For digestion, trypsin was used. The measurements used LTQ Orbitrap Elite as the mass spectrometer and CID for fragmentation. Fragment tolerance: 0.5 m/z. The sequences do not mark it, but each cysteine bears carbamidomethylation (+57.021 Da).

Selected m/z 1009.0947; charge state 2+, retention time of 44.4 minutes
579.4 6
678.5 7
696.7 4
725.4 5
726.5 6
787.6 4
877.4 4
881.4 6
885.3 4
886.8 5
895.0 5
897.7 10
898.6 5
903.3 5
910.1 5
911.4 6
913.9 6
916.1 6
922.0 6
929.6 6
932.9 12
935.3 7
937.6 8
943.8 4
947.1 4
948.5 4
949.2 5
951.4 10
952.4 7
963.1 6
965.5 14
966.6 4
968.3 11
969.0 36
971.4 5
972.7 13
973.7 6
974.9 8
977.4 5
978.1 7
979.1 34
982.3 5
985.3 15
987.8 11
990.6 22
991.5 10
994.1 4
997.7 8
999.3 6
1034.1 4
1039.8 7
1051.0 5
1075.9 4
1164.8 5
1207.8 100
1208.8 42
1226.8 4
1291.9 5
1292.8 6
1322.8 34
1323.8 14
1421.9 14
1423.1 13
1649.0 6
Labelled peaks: 579.4 b6-NH3, 678.5 b7-NH3, 897.7 y8, 898.6 y8 isotope, 1039.8 y10, 1207.8 y12, 1208.8 y12 isotope, 1322.8 y13, 1323.8 y13 isotope, 1421.9 y14, 1423.1 y14 isotope, 1649.0 y16
Matches:
1) ALAINLVDPAAAPVVIDKAR	99%
Elemental formula: C91H157N25O26; Calculated mass: 2016.1732 Da